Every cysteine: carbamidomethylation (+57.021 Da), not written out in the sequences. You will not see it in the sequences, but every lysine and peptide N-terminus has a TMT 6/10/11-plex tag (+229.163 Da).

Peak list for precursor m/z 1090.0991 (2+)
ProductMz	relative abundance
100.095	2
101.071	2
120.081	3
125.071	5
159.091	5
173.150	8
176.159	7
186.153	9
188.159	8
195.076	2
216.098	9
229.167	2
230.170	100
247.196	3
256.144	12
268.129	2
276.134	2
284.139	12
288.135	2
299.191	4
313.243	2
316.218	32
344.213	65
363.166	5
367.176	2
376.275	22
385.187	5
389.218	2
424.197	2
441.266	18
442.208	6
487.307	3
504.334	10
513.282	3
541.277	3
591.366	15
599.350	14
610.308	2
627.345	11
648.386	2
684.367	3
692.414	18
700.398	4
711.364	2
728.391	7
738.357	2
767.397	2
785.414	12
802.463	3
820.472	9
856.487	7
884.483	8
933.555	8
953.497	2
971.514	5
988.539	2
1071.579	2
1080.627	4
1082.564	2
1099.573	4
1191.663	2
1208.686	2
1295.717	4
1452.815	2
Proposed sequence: NPWTGVSQFLQTSQK
Probability: 99%
PTMs: only the fixed ones
Formula: C93[13C]8H157N23[15N]2O28
Monoisotopic mass: 2178.1839 Da
Bond coverage: 14 of 14
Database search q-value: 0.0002
Source protein: Ethanolamine-phosphate cytidylyltransferase (PCYT2, Q99447)
Species: Homo sapiens
Precursor neutral mass: 2178.184 Da
Order taken from the database: none
Peaks accounted for:
- Q immonium, 101.071
- F immonium, 120.081
- W immonium, 159.091
- int. SQ, 216.098
- cleaved tag, 230.170
- int. PW-CO, 256.144
- int. QF, 276.134
- int. PW, 284.139
- int. WT, 288.135
- a1, 316.218
- b1, 344.213
- int. SQF, 363.166
- int. PWT-H2O, 367.176
- y1, 376.275
- int. PWT, 385.187
- int. QFL, 389.218
- b2, 441.266
- int. PWTG, 442.208
- y2-NH3, 487.307
- y2, 504.334
- int. PWTGV, 541.277
- y3, 591.366
- a3, 599.350
- b3, 627.345
- y4, 692.414
- a4, 700.398
- b4-NH3, 711.364
- b4, 728.391
- b5-H2O, 767.397
- b5, 785.414
- y5-H2O, 802.463
- y5, 820.472
- a6, 856.487
- b6, 884.483
- y6, 933.555
- b7-H2O, 953.497
- b7, 971.514
- a8, 1071.579
- y7, 1080.627
- b8, 1099.573
- y8-NH3, 1191.663
- y8, 1208.686
- y9, 1295.717

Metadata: Sample from Homo sapiens. Sample details: material: secretome (cell culture supernatant). The sample was digested using trypsin. Tandem mass spectra were obtained on Q Exactive.